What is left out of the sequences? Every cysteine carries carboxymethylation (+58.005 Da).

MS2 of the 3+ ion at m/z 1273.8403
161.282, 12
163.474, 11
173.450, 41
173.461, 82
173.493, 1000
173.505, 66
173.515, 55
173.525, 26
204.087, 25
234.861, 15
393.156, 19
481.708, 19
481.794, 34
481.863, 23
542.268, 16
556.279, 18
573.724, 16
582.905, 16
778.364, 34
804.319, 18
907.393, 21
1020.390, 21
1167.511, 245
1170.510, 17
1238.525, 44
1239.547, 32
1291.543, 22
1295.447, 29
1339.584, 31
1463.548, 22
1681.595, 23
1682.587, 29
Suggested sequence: VPGSSQSCSEGCGPAGCPVCLAEETAPYESLNACGR
How sure: 90%
PTMs: only the fixed ones
Molecular formula: C152H235N41O64S5
Precursor mass error: -0.2 ppm
Explained intensity: 28%
Backbone bonds with an ion: 13 of 35
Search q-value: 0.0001
Identified fragments:
161.282, 12 <?>
163.474, 11 <?>
173.450, 41 <?>
173.461, 82 <?>
173.493, 1000 <?>
173.505, 66 <?>
173.515, 55 <?>
173.525, 26 <?>
204.087, 25 <?>
234.861, 15 <?>
393.156, 19 <y(3)>
481.708, 19 <?>
481.794, 34 <?>
481.863, 23 <?>
542.268, 16 <int PVCLA>
556.279, 18 <b(6)>
573.724, 16 <?>
582.905, 16 <?>
778.364, 34 <y(7)>
804.319, 18 <b(8)>
907.393, 21 <y(8)>
1020.390, 21 <b(10)>
1167.511, 245 <y(10)>
1170.510, 17 <?>
1238.525, 44 <y(11)>
1239.547, 32 <?>
1291.543, 22 <y(24)^2+>
1295.447, 29 <b(13)>
1339.584, 31 <y(12)>
1463.548, 22 <b(15)>
1681.595, 23 <b(17)>
1682.587, 29 <b(17) isotope>

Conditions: organism=Sus scrofa. The sample: material: vocal fold; treatment: native (not decellularized). Cleaved with trypsin. The instrument in this experiment was Orbitrap Fusion.